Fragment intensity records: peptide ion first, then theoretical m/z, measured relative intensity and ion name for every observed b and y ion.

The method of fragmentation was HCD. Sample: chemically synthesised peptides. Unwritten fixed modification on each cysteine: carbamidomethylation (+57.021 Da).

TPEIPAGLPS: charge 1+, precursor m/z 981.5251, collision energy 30
199.11	210 b2
203.10	370 y2
328.15	999 b3
441.23	609 b4
538.29	70 b5
541.30	869 y6
609.32	120 b6
666.35	430 b7
779.43	450 b8

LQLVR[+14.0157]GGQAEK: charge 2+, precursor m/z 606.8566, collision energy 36
147.11	809 y1
242.15	999 b2
276.16	280 y2
347.19	240 y3
355.23	260 b3
429.74	20 y8²⁺
433.76	80 b8²⁺
454.30	20 b4
486.29	120 y9²⁺
550.31	370 y10²⁺
589.29	230 y6
624.42	110 b5
681.44	20 b6
738.46	190 b7
759.41	120 y7
858.48	340 y8
866.52	519 b8
937.56	659 b9
971.56	959 y9
1066.60	749 b10
1099.62	140 y10

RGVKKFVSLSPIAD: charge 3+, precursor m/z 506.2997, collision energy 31
134.04	440 y1
205.08	629 y2
313.20	20 b3
408.27	20 b7²⁺
415.22	40 y4
441.29	20 b4
451.78	30 b8²⁺
508.32	80 b9²⁺
551.84	979 b10²⁺
600.37	480 b11²⁺
656.91	999 b12²⁺
692.43	220 b13²⁺
815.53	30 b7
902.56	20 b8
1015.64	30 b9
1102.67	40 b10